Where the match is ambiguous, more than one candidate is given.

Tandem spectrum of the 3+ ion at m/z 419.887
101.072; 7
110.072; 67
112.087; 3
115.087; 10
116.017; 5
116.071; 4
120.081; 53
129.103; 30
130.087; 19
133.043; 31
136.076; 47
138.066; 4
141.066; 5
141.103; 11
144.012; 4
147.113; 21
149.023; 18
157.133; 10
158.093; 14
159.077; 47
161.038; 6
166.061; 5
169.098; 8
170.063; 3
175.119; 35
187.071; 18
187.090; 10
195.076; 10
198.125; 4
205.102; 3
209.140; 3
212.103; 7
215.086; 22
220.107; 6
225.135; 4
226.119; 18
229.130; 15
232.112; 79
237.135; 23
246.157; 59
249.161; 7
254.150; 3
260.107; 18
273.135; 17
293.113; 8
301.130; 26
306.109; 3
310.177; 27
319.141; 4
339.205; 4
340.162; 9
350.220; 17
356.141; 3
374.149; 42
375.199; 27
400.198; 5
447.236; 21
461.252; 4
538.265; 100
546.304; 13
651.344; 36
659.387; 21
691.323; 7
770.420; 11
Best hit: C(+57.02)VNPQIVHYK (99%)
Mods: carbamidomethylation on C1; Theoretical neutral mass: 1256.6336 Da; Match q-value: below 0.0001; Source protein: Peptidase T (HMPREF9195_00208, A0AA87NU30); Order not fixed by the main ion series: C1-V2, P4-Q5
Peak annotations:
imm Q	101.07
imm H	110.07
y1-H2O	129.10
y1-NH3	130.09
a1	133.04
imm Y	136.08
y1	147.11
a2	232.11
b2	260.11
y2	310.18
internal PQI	339.21
internal NPQ	340.16
internal IVH	350.22
b3-H2O	356.14
b3	374.15
internal VHY	400.20
y3	447.24
y4	546.30
y5	659.39
y6-NH3	770.42

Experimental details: The sample: material: cell pellet. Digestion enzyme: trypsin. Measured on Q Exactive.